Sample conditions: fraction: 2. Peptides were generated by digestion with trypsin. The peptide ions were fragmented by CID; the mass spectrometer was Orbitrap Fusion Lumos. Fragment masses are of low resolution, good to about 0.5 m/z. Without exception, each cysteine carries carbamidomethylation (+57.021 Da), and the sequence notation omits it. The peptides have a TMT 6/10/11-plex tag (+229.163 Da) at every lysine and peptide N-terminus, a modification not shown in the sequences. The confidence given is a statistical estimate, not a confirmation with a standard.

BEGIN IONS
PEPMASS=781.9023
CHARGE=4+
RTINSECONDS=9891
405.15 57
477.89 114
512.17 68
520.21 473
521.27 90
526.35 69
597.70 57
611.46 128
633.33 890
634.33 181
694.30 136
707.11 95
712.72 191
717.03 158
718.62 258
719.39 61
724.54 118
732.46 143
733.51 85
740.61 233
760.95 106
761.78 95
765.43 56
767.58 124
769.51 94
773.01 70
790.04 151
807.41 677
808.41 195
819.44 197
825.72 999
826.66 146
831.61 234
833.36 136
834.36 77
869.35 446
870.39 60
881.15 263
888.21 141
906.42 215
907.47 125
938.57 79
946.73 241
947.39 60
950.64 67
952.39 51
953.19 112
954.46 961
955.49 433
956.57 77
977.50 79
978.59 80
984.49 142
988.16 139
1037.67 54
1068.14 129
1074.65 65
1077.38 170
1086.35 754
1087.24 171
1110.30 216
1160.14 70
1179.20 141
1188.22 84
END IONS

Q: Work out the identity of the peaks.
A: y3 at 405.15, y4 at 520.21, y5 at 633.33, y6 at 732.46, y7 at 819.44, y8 at 906.42, y9 at 977.50, y16^2 at 888.21, y17^2 at 952.39, y18^2 at 988.16, y19^2 at 1037.67, y20^2 at 1086.35, b4 at 694.30, b5 at 807.41, b6 at 954.46, b13^2 at 833.36, b15^2 at 946.73, b17^2 at 1074.65, b18^2 at 1110.30, b14-H2O^2 at 881.15, b20-H2O^2 at 1188.22, y4 iso1 at 521.27, y5 iso1 at 634.33, y6 iso1 at 733.51, b5 iso1 at 808.41, y8 iso1 at 907.47, b6 iso1 at 955.49

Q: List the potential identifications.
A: DYDALFPVAEDISLLQQASSVLDETR
Estimated probability: 99%

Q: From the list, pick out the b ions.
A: b4, b5, b6, b13, b15, b17 and b18.

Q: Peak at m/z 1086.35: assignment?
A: m/z 1086.35 is due to y20^2, that is, the last 20 residues (PVAEDISLLQQASSVLDETR), charge 2+.

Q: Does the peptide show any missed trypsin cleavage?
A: It has none.